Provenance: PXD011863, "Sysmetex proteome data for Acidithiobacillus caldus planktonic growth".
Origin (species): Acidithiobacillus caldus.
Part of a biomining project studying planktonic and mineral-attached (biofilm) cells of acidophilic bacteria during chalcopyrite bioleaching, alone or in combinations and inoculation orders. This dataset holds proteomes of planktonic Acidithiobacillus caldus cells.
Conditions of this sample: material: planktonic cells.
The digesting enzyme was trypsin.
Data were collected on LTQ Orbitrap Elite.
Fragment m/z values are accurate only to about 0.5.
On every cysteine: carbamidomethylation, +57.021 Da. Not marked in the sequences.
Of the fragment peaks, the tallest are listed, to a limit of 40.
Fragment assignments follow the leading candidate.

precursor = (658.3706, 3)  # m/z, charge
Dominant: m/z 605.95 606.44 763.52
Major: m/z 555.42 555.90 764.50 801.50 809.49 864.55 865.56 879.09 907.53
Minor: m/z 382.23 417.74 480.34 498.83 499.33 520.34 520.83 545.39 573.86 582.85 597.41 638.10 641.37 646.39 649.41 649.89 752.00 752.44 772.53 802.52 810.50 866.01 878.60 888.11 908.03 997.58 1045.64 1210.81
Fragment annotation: 763.52 -> y(6), 864.55 -> y(7), 649.41 -> b(6), 498.83 -> b(9)(2+), 555.42 -> b(10)(2+), 1210.81 -> b(11), 605.95 -> b(11)(2+), 520.34 -> y(4)-H2O, 382.23 -> y(6)(2+) or b(7)(2+), 764.50 -> y(6) isotope
Leading candidate: AQPRVPIYALTPQVYTR
Match confidence: good, 90%
Precursor mass error: +0.3 ppm | Bonds covered: 4 of 16 | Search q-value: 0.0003 | Organism: Acidithiobacillus caldus | Residues whose order the peaks leave open: A1-P6, I7-A9, P12-R17